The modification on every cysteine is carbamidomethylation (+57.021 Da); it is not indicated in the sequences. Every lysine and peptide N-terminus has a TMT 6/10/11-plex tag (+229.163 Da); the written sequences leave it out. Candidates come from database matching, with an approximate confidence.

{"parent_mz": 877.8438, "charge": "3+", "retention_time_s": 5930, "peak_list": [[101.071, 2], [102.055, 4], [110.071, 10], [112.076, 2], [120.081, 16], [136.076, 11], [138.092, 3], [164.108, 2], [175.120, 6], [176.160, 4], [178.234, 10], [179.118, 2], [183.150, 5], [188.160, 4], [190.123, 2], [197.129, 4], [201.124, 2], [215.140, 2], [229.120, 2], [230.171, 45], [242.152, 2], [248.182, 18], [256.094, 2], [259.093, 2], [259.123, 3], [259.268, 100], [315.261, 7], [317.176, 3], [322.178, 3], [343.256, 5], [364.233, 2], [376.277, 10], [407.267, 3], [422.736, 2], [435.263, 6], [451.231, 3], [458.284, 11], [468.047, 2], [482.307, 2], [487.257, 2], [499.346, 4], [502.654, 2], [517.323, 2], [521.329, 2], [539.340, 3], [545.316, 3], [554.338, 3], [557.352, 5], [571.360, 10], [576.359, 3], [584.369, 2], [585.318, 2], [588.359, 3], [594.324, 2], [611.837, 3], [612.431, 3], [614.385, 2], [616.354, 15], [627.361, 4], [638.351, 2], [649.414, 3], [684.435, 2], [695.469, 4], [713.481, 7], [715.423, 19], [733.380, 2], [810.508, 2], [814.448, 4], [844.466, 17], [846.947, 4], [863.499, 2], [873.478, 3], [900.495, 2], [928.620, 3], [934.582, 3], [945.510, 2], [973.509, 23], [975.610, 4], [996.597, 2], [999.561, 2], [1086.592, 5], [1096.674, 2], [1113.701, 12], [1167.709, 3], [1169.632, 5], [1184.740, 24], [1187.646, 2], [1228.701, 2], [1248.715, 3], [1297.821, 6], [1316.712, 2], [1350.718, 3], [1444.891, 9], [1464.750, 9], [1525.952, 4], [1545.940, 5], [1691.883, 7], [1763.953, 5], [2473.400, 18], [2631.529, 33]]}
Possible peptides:
  IDSAVEELTFIAGQKPVVTR, probability 0.99
Modified residues: only the fixed ones | Chemical formula: C113[13C]8H201N27[15N]2O35 | Theoretical neutral mass: 2630.5049 Da | Mass error: +1.8 ppm | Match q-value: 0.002 | Taxon: Bacillus subtilis | Observed mass: 2630.510 Da | Termini: one end was not made by the enzyme | Order taken from the database: G13-Q14, P16-T19
Annotated peaks:
- immonium Q, 101.071
- immonium E, 102.055
- immonium F, 120.081
- y1, 175.120
- y3-H2O²⁺, 179.118
- intact tag, 230.171
- int. IAG, 242.152
- a1, 315.261
- b1, 343.256
- b2, 458.284
- a3, 517.323
- b3, 545.316
- y5-NH3, 554.338
- y8²⁺, 557.352
- y5, 571.360
- a4, 588.359
- int. AGQK, 614.385
- b4, 616.354
- y10²⁺, 649.414
- b5, 715.423
- b6, 844.466
- y6, 928.620
- a7, 945.510
- b7, 973.509
- b8, 1086.592
- y8-NH3, 1096.674
- y8, 1113.701
- y9-NH3, 1167.709
- b9-H2O, 1169.632
- y9, 1184.740
- b9, 1187.646
- y10, 1297.821
- b10-H2O, 1316.712
- y11, 1444.891
- y12, 1545.940
- precursor, 2631.529

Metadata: The sample was prepared from Bacillus subtilis PY79. Proteins were proteolysed with trypsin. Instrument = Orbitrap Fusion.